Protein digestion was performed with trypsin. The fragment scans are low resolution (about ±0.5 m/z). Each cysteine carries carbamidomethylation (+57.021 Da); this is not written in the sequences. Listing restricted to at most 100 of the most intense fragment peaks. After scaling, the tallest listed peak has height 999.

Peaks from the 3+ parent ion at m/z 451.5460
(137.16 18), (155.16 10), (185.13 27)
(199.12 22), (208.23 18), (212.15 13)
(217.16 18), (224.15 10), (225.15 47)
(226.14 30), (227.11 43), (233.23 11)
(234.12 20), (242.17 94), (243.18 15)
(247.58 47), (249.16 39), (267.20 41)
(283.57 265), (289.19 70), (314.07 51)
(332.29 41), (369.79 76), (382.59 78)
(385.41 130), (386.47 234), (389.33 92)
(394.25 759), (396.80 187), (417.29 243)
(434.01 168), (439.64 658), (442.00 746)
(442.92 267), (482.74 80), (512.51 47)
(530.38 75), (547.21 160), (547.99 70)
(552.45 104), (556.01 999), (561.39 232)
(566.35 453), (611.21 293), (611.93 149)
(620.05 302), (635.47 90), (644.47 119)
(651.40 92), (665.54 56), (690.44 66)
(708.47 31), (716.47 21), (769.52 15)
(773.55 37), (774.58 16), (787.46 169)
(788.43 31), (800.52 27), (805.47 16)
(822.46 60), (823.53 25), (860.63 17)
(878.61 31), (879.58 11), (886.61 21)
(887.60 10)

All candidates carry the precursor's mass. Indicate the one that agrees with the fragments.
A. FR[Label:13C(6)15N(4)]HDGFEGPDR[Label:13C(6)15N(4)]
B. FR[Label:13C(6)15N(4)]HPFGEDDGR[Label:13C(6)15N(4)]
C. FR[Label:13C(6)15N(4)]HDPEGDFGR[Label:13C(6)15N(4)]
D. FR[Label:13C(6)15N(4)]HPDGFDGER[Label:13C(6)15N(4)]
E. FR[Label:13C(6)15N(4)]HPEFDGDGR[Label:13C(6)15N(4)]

Chosen: C (FR[Label:13C(6)15N(4)]HDPEGDFGR[Label:13C(6)15N(4)]).

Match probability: 0.99
Peak labels: y1 185.13, y2 242.17, y3 389.33, y5 561.39, y6 690.44, y7 787.46, y7++ 394.25, b4 566.35, b5++ 332.29, b6++ 396.80, b8++ 482.74, b9++ 556.01, y7-H2O++ 385.41, y7 isotope 788.43